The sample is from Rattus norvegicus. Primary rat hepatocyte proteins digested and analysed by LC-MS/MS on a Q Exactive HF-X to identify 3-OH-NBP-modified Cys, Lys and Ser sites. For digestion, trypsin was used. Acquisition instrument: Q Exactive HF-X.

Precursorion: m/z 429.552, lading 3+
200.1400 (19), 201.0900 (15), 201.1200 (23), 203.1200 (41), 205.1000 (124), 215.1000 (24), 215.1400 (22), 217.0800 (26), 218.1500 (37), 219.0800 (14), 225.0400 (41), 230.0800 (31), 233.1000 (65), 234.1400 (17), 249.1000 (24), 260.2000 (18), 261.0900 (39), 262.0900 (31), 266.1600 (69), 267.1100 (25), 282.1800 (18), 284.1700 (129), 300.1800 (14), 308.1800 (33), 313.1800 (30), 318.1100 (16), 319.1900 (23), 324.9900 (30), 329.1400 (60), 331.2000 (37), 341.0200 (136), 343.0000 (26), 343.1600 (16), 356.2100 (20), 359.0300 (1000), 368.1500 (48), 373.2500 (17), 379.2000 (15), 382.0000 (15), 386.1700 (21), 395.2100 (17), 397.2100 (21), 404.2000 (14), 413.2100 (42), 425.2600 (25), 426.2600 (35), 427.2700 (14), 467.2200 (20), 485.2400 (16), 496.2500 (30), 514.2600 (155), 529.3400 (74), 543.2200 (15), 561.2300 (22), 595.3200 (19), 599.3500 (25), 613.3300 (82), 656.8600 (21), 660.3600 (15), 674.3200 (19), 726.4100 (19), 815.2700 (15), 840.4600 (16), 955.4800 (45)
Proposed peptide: TMVDNLVTEHK, probability 0.99
Mods: none
Molecular formula: C54H91N15O19S
Theoretical neutral mass: 1285.6336 Da
Explained intensity: 28%
Bond coverage: 8 of 10
Protein match: Cytochrome P450 2D3 (Cyp2d3, P12938)
Protein's organism: Rattus norvegicus
Observed mass: 1285.634 Da
Stretches of unproven order: T1-M2, H10-K11
Interpreted peaks: y2 = 284.1700; y3 = 413.2100; y4 = 514.2600; y5 = 613.3300; y6 = 726.4100; y7 = 840.4600; y8 = 955.4800; b2 = 233.1000; b5 = 561.2300; b6 = 674.3200; y2-18 = 266.1600; y3-18 = 395.2100; y4-18 = 496.2500; y5-18 = 595.3200; b5-18 = 543.2200; a2 = 205.1000; DNL internal = 343.1600; VTEH internal = 467.2200